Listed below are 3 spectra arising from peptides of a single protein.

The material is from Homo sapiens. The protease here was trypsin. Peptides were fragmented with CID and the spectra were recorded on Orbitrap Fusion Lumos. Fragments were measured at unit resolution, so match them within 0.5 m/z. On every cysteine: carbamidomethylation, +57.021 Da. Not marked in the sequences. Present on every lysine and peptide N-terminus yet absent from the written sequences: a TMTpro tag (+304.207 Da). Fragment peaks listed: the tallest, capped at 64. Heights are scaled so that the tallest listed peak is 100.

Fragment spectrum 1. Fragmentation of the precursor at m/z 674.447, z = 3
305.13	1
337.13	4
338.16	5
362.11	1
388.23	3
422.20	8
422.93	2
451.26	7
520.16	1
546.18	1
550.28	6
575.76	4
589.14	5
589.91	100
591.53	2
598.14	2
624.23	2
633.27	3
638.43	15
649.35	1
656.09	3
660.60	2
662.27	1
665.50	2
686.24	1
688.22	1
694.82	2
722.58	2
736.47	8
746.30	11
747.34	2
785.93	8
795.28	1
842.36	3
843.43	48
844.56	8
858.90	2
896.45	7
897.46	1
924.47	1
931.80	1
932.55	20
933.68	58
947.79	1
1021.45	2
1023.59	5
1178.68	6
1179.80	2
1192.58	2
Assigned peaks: 451.26 (y1 +K) | 550.28 (y2 +V) | 843.43 (y5 +PPV) | 422.20 (y5^2) | 633.27 (b4) | 1178.68 (b6 +LK) | 589.91 (b6^2) | 736.47 (b9^2 +PPV) | 638.43 (b7^2 or y6^2) | 746.30 (b5 or y4) | 785.93 (b10^2 or y9-H2O^2) | 844.56 (y5 isotope) | 1179.80 (b6 isotope)
Likeliest peptide: GASLLKPPVVK (prob. 0.99)

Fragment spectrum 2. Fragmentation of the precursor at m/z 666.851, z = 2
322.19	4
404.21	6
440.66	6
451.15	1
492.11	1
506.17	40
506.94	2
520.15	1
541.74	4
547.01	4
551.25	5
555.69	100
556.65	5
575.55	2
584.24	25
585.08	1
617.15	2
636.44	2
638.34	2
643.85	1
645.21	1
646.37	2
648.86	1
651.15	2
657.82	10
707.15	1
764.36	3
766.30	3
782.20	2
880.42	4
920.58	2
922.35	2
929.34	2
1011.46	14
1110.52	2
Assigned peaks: 322.19 (y3 +VGF) | 929.34 (y8) | 404.21 (b1 +V) | 551.25 (b2 +F) | 766.30 (b4 +SQ) | 880.42 (b5 +N) | 1011.46 (b6 +M) | 1110.52 (b7 +V) | 764.36 (y7-H2O) | 657.82 (precursor-H2O^2)
Likeliest peptide: VFSQNMVGF (prob. 0.99)

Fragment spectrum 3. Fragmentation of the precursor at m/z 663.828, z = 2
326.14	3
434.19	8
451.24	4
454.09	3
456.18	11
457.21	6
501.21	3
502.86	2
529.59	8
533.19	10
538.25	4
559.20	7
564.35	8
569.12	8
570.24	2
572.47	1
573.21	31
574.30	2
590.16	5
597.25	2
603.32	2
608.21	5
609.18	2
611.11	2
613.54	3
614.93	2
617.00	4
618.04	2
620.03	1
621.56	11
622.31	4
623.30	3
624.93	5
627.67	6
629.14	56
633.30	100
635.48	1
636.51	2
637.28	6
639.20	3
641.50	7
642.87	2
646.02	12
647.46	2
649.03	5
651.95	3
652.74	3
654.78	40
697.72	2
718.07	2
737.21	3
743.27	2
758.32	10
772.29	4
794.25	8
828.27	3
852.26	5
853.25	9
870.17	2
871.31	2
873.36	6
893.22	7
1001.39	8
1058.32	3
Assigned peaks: 326.14 (y3 +GSY) | 454.09 (y4 +Q) | 569.12 (y5 +D) | 737.21 (y7 +PA) | 794.25 (y8 +G) | 893.22 (y9 +V) | 434.19 (b1 +E) | 533.19 (b2 +V) | 590.16 (b3 +G) | 758.32 (b5 +PA) | 873.36 (b6 +D) | 1001.39 (b7 +Q) | 654.78 (precursor-H2O^2) | 570.24 (y5 isotope)
Likeliest peptide: EVGPADQGSY (prob. 0.99)

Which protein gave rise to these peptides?
Myosin-binding protein C, cardiac-type (MYBPC3, Q14896).

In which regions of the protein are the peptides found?
EVGPADQGSY (70-79), GASLLKPPVVK (180-190), VFSQNMVGF (1139-1147).

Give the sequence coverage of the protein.
30/1274 residues (2%).